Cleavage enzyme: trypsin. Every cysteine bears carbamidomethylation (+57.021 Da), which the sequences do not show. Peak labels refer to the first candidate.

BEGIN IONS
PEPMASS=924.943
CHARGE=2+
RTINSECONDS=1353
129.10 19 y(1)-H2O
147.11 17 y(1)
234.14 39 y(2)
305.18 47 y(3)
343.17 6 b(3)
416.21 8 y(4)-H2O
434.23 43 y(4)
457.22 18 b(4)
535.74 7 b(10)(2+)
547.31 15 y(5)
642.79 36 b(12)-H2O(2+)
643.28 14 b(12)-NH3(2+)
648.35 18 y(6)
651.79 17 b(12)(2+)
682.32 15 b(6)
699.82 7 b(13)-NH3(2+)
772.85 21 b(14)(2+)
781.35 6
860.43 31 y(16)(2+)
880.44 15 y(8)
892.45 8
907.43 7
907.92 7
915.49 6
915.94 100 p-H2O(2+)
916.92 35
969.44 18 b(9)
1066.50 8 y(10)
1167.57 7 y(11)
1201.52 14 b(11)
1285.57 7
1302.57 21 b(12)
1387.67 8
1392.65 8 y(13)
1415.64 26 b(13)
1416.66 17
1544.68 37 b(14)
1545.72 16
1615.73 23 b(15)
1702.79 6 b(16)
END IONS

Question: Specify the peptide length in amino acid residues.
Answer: The peptide has 17 residues.

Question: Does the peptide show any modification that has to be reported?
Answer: No modification to report.

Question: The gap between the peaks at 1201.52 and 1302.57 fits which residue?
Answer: The two peaks differ by 101.05; this matches threonine (T), residue mass 101.05.

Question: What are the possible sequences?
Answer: EGRNPQTGETMTIEASK
Confidence: confident

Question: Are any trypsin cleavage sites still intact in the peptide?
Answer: 1, namely after R3.